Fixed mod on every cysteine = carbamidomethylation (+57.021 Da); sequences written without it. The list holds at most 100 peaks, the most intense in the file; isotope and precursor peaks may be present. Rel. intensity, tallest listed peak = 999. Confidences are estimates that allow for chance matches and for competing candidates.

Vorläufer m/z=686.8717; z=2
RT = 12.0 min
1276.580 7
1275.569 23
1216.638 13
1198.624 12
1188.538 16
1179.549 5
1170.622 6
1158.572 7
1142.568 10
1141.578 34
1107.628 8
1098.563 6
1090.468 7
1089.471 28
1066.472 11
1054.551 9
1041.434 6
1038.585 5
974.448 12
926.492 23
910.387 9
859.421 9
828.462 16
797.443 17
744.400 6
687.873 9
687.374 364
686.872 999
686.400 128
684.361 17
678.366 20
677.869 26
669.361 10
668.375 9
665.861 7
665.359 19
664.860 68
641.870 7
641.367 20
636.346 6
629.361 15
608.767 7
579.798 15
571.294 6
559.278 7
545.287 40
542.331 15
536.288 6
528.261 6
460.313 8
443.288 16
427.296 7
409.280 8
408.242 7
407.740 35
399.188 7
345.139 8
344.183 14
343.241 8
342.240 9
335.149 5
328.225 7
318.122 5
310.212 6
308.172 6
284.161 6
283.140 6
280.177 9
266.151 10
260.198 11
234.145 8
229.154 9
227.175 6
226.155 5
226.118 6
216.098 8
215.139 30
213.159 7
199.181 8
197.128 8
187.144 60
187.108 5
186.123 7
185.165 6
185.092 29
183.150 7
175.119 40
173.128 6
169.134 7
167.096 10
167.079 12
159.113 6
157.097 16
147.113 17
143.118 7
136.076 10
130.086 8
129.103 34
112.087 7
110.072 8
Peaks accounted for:
mz,ion
112.087,imm. R-NH3
175.119,y(1)
187.144,a(2)
197.128,b(2)-H2O
215.139,b(2)
284.161,b(3)-H2O
318.122,y(2)-NH3
335.149,y(2)
345.139,int. SQE
407.740,y(6)(2+)
408.242,y(6)(2+) 13C
528.261,y(4)-NH3
536.288,y(8)(2+)
545.287,y(4)
559.278,b(5)
571.294,y(9)-NH3(2+)
579.798,y(9)(2+)
636.346,y(10)(2+)
677.869,p-H2O(2+)
678.366,p-H2O(2+) 13C
684.361,y(5)-NH3
686.872,p(2+)
687.374,p(2+) 13C
687.873,p(2+) 13C2
797.443,y(6)-NH3
828.462,b(7)
926.492,y(7)-NH3
1038.585,b(9)
1054.551,y(8)-NH3
1141.578,y(9)-NH3
1198.624,b(10)
Candidate: TLSQEIRPICR (confident)
Modified residues: only the fixed ones
Elemental formula: C57H101N19O18S
Theoretical neutral mass: 1371.7293 Da
Mass error: -0.3 ppm
Bonds covered: 7 of 10
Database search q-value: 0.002
Taxon: Saccharomyces cerevisiae
Specificity: one end was not made by the enzyme
Residues the ladder does not order: Q4-E5, I6-R7, P8-I9

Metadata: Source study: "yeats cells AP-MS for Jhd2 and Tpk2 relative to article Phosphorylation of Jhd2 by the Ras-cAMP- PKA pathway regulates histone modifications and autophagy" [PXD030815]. Origin (species): Saccharomyces cerevisiae. The study asks how glucose availability, via the Ras-cAMP-PKA pathway, regulates histone H3K4 trimethylation through phosphorylation of the demethylase Jhd2 by the PKA subunit Tpk2. Affinity purification-mass spectrometry of tagged Jhd2 and Tpk2 from yeast was used to find interacting proteins and to map Jhd2 phosphorylation sites (S321, S340). Recorded for this sample: material: affinity-purified protein complexes from cell lysate; medium: YPD rich medium; time: grown to OD600 1.0; extract: anti-FLAG or IgG bead affinity purification, on-bead trypsin digest. The proteins had been digested by trypsin. Acquisition details: instrument Q Exactive HF, fragmentation HCD.